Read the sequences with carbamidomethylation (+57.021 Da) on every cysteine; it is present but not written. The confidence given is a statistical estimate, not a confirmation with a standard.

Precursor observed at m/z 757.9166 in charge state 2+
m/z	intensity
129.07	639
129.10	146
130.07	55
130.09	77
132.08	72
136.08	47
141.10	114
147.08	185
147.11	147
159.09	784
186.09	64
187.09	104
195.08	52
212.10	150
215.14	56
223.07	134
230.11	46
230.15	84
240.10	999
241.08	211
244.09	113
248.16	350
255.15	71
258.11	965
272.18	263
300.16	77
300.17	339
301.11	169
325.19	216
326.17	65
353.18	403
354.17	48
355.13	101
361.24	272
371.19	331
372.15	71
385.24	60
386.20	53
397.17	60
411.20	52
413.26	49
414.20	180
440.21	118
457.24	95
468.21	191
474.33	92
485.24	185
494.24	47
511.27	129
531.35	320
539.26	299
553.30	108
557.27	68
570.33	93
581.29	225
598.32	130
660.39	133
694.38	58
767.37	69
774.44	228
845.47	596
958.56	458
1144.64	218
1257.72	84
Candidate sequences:
1) EQLWLANEGLITK (confidence 99%)
PTMs: none
Calculated mass: 1513.8140 Da
Mass error: +3.0 ppm
Share of listed intensity explained: 71%
Backbone bonds with an ion: 11 of 12
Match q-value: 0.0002
From protein: Ras GTPase-activating-like protein IQGAP1 (Iqgap1, Q9JKF1)
Position in protein: 739-751
Observed mass: 1513.819 Da
Order taken from the database: E1-Q2
What each peak is:
  147.11 y1
  248.16 y2
  361.24 y3
  474.33 y4
  531.35 y5
  660.39 y6
  774.44 y7
  845.47 y8
  958.56 y9
  1144.64 y10
  1257.72 y11
  258.11 b2
  371.19 b3
  557.27 b4
  129.10 y1-H2O
  130.09 y1-NH3
  230.15 y2-H2O
  240.10 b2-H2O
  241.08 b2-NH3
  353.18 b3-H2O
  354.17 b3-NH3
  539.26 b4-H2O
  230.11 a2
  186.09 internal AN
  215.14 internal IT
  244.09 internal NE
  272.18 internal LW-CO
  300.16 internal EGL
  300.17 internal LW
  301.11 internal NEG
  372.15 internal ANEG
  385.24 internal GLIT
  413.26 internal LWL
  414.20 internal NEGL
  159.09 Imm-W

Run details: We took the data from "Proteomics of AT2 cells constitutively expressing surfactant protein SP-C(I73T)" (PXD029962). Origin (species): Mus musculus. Proteins were digested with trypsin. MS/MS on Q Exactive HF, fragmentation by HCD.